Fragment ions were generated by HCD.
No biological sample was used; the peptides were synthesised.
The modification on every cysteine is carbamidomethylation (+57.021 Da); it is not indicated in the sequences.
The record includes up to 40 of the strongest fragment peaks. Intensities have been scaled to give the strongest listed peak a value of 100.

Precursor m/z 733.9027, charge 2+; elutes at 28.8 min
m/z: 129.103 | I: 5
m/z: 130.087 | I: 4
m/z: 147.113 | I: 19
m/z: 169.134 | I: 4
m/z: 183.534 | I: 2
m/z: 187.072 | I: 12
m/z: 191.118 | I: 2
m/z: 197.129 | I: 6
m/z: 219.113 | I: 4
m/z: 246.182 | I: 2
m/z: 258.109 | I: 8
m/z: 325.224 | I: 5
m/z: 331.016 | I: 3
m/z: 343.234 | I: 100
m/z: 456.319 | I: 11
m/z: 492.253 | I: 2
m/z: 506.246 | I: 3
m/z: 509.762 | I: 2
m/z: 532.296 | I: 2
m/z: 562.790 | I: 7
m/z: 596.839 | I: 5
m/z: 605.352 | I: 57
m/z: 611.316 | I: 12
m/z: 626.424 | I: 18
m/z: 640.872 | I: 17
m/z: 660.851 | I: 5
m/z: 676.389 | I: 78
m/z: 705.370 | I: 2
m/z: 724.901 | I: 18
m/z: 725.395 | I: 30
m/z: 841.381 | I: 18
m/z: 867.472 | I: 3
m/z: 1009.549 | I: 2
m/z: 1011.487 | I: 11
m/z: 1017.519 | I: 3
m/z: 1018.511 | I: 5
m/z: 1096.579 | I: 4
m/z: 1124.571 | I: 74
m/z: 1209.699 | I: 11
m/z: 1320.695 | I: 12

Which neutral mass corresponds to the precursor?
A neutral mass of 1465.791 Da follows from (m/z − 1.00728) × 2.

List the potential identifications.
DAAPSQRDGLLPVK
Est. probability: 98%

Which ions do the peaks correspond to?
129.103,y1-H2O
130.087,y1-NH3
147.113,y1
169.134,internal PV-CO
187.072,b2
197.129,internal PV
246.182,y2
258.109,b3
325.224,y3-H2O
343.234,y3
456.319,y4
506.246,b10 2+
562.790,b11 2+
596.839,y11-NH3 2+
605.352,y11 2+
611.316,b12 2+
626.424,y6
640.872,y12 2+
660.851,b13 2+
676.389,y13 2+
724.901,precursor-H2O 2+
725.395,precursor-NH3 2+
841.381,b8
1011.487,b10
1096.579,a11
1124.571,b11
1209.699,y11
1320.695,b13

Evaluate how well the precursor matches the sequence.
The calculated m/z comes out at 733.9017, for an error of +1.3 ppm.

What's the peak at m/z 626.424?
That's y6 at m/z 626.424, in other words the last 6 residues (GLLPVK), charge 1+.

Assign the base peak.
Peak at m/z 343.234, assigned y3: the last 3 residues (PVK), charge 1+.